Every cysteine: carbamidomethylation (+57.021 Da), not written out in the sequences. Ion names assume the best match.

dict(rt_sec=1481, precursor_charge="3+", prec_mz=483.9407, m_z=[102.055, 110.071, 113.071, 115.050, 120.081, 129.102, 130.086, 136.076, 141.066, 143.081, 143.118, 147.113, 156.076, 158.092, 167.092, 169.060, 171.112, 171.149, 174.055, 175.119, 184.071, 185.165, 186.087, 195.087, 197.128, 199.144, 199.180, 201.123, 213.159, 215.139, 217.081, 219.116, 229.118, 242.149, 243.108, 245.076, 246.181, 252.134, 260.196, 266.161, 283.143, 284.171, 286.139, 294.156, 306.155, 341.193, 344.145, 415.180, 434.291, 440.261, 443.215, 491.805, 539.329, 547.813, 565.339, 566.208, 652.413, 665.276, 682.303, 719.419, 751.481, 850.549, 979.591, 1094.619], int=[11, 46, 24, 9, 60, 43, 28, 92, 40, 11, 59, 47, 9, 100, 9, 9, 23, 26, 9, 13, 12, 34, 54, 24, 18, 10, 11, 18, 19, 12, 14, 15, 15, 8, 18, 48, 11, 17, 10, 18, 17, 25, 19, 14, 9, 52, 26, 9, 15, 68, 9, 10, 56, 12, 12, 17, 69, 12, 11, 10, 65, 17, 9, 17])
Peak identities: 102.055 [immonium E] | 110.071 [immonium H] | 129.102 [y1-H2O] | 130.086 [y1-NH3] | 143.118 [internal-GI-CO] | 147.113 [y1] | 158.092 [a2] | 167.092 [internal-GH-CO] | 169.060 [b2-NH3] | 171.112 [internal-GI] | 171.149 [internal-VV-CO] | 185.165 [internal-VL-CO] | 186.087 [b2] | 195.087 [internal-GH] | 199.144 [internal-VV] | 201.123 [internal-ID-CO] | 213.159 [internal-VL] | 217.081 [internal-DE-CO] | 229.118 [internal-ID] | 242.149 [internal-AGI] | 243.108 [b3] | 245.076 [internal-DE] | 266.161 [y2-H2O] | 284.171 [y2] | 286.139 [internal-GID] | 294.156 [internal-VGH] | 341.193 [y3] | 344.145 [internal-DEV] | 415.180 [internal-GIDE] | 440.261 [y4] | 443.215 [internal-DEVV] | 539.329 [y5] | 547.813 [y10²⁺] | 652.413 [y6] | 682.303 [b7-NH3] | 751.481 [y7] | 850.549 [y8] | 979.591 [y9] | 1094.619 [y10]
Possible identities:
* NAGIDEVVLVVGHK: 99%
Mods: none
Chemical formula: C64H108N18O20
Theoretical neutral mass: 1448.7987 Da
Matched intensity: 71%
Bonds covered: 12 of 13
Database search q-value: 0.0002
Protein: Bifunctional protein GlmU (glmU, A3DIP9)
Protein positions: 43-56
Protein's organism: Acetivibrio thermocellus
Precursor neutral mass: 1448.800 Da
Residues the ladder does not order: N1-A2

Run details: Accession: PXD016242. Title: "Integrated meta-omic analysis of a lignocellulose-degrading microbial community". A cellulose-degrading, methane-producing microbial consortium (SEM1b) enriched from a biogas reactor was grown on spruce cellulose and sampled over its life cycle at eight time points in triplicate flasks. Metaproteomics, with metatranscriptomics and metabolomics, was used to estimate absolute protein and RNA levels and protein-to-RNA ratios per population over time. Experimental condition: organism: SEM1b microbial consortium (Ruminiclostridium thermocellum, Coprothermobacter proteolyticus, Methanothermobacter thermautotrophicus and others); material: cells from culture; medium: spruce cellulose medium; time: 13 h. The peptides come from proteins digested with trypsin. MS/MS on Q Exactive, fragmentation by HCD.